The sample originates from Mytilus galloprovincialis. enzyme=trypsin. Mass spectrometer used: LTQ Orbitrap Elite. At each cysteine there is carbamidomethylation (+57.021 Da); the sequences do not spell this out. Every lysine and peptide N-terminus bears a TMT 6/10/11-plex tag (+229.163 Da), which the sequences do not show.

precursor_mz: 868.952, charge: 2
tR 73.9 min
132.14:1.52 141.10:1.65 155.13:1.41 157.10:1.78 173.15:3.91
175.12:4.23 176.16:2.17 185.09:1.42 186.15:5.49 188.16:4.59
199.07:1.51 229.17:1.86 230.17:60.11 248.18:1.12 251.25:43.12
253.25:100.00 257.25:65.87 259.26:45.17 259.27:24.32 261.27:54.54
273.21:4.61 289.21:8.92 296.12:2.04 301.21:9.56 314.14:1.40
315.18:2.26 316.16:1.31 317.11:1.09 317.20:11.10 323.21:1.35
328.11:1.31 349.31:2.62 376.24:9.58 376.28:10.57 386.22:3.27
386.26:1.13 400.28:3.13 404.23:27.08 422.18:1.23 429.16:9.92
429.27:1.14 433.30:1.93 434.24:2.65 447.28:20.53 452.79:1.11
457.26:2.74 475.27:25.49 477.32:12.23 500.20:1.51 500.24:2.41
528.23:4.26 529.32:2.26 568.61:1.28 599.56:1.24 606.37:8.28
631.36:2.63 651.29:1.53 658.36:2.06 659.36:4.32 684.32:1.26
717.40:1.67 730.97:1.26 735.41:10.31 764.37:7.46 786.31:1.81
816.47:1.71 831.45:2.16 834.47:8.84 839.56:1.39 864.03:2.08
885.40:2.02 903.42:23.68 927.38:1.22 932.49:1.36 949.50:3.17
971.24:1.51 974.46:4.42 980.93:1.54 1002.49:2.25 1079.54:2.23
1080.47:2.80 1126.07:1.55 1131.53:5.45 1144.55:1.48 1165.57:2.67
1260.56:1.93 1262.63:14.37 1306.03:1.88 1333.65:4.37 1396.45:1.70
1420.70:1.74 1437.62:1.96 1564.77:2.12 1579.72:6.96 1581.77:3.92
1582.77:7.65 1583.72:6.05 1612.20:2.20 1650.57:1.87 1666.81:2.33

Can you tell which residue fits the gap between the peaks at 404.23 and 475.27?
The step is 71.04; alanine (A) has residue mass 71.04 and matches it.

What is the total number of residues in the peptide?
Residue count: 12.

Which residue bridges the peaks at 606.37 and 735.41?
The observed gap, 129.04, agrees with the residue mass of glutamate (E), 129.04.

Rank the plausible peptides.
1) SSAPSEDVEETK (secure, 99%)

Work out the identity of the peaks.
- tag ion, 230.17
- a1, 289.21
- PSE-H2O internal, 296.12
- PSE internal, 314.14
- b1, 317.20
- a2, 376.24
- y1, 376.28
- b2-H2O, 386.22
- b2, 404.23
- PSED internal, 429.16
- a3, 447.28
- b3-H2O, 457.26
- b3, 475.27
- y2, 477.32
- PSEDV internal, 528.23
- y3, 606.37
- a5, 631.36
- b5, 659.36
- y4-H2O, 717.40
- y4, 735.41
- y5-H2O, 816.47
- y5, 834.47
- b7, 903.42
- y6, 949.50
- b8, 1002.49
- b9, 1131.53
- y8, 1165.57
- y9, 1262.63
- y11, 1420.70

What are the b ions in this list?
b1, b2, b3, b5, b7, b8 and b9.

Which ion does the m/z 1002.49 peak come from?
You are looking at b8 at m/z 1002.49, which corresponds to the first 8 residues (SSAPSEDV), charge 1+.

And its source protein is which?
DNA (cytosine-5)-methyltransferase (MGAL_10B039860, A0A8B6DX85), residues 1059 to 1070.